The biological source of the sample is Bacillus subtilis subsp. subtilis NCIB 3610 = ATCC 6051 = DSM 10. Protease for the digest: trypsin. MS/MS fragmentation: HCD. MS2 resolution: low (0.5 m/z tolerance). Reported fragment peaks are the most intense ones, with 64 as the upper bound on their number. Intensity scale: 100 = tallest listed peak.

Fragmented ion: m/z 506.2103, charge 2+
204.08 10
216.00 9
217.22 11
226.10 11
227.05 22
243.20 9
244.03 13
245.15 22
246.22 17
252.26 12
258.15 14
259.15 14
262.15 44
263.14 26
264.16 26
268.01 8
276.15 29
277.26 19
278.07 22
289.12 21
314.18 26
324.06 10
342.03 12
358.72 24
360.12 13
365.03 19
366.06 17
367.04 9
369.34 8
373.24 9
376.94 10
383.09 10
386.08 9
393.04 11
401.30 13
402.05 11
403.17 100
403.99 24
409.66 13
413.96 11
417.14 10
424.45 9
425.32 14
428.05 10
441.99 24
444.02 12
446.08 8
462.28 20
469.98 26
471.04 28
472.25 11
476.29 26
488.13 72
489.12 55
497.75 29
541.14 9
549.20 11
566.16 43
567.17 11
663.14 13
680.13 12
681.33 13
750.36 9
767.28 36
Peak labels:
- y(2), 289.12
- y(3), 403.17
- y(4), 566.16
- y(6), 767.28
- b(2), 245.15
- b(4), 446.08
- y(4)-NH3, 549.20
- b(2)-H2O, 227.05
- b(4)-H2O, 428.05
- y(3) M+1, 403.99
- y(4) M+1, 567.17
Candidate sequences:
1. EDSNYNNR, near certain
Modifications: none | Formula: C39H58N14O18 | Cleavages seen: 4 of 7 | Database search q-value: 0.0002 | Protein: Two-component system WalR/WalK regulatory protein YycH (yycH, Q794W0) | Order taken from the database: E1-D2, S3-N4, N7-R8